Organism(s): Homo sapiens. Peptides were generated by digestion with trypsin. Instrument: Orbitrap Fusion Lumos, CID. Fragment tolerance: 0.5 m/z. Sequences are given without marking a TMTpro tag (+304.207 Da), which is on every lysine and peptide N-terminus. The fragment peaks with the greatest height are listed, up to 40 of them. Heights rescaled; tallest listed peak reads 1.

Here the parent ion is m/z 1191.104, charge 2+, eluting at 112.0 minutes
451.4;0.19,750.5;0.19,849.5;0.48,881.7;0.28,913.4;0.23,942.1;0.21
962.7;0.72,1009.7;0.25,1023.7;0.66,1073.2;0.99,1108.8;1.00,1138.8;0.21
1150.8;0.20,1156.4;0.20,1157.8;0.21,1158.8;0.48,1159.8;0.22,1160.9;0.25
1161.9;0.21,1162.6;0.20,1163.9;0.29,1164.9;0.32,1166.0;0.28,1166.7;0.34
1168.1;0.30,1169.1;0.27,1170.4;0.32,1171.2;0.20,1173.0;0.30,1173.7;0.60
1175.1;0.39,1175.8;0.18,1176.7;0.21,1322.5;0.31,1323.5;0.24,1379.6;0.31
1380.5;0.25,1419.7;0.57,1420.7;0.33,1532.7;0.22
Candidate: GMEGAVLPVWSAHGEGYVAF
Assignment confidence: secure, 99%
Formula: C104[13C]7H162N24[15N]2O30S
Calculated monoisotopic mass: 2380.1846 Da
Matched intensity: 50%
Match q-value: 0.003
Protein's organism: Homo sapiens
Precursor neutral mass: 2380.193 Da
Order not shown by the fragments: G1-A5, W10-E15
What each peak is:
750.5	b5
849.5	b6
913.4	b15 2+
942.1	b16 2+
962.7	b7
1023.7	b17 2+
1073.2	b18 2+
1108.8	b19 2+
1158.8	b9
1159.8	b9 isotope
1322.5	y12
1323.5	y12 isotope
1419.7	y13
1420.7	y13 isotope
1532.7	y14